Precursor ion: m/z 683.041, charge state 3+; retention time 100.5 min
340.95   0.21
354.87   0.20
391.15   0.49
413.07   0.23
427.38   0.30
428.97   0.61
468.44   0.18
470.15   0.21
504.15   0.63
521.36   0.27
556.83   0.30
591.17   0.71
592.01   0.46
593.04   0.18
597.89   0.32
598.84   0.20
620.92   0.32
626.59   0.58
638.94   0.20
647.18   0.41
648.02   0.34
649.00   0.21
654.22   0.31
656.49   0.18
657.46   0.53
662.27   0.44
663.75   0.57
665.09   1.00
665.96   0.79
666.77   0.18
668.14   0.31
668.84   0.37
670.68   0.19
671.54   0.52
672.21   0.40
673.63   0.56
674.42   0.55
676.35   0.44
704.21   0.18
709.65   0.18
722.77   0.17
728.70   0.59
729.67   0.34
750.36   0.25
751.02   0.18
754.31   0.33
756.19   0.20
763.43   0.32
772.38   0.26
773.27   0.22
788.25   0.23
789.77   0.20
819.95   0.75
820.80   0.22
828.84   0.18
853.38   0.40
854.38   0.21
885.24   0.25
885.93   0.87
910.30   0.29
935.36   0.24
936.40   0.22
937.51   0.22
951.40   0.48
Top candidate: [+57.0215]-ITVVGVGAVGMAC[+57.0215]AISILMK
How sure: 65%
Precursor neutral mass: 2046.101 Da
Annotation:
- y3 +LMK, 391.15
- y4 +I, 504.15
- y5 +S, 591.17
- y6 +I, 704.21
- y8 +C[+57.0215]A, 935.36
- y8 2+, 468.44
- y11 2+ +GMA, 597.89
- y12 2+ +V, 647.18
- y16 2+, 789.77
- b4, 470.15
- b8, 754.31
- b9 +V, 853.38
- b10 +G, 910.30
- b11 2+ +M, 521.36
- b12 2+ +A, 556.83
- b14 2+ +C[+57.0215]A, 672.21
- b15 2+ +I, 728.70
- b16 2+ +S, 772.38
- b17 2+ +I, 828.84
- b18 2+ +L, 885.24
- b19 2+ +M, 951.40
- b9 isotope, 854.38

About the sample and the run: Peptides were produced with trypsin as the protease. Tandem mass spectra were obtained by CID. MS2 resolution: low (0.5 m/z tolerance).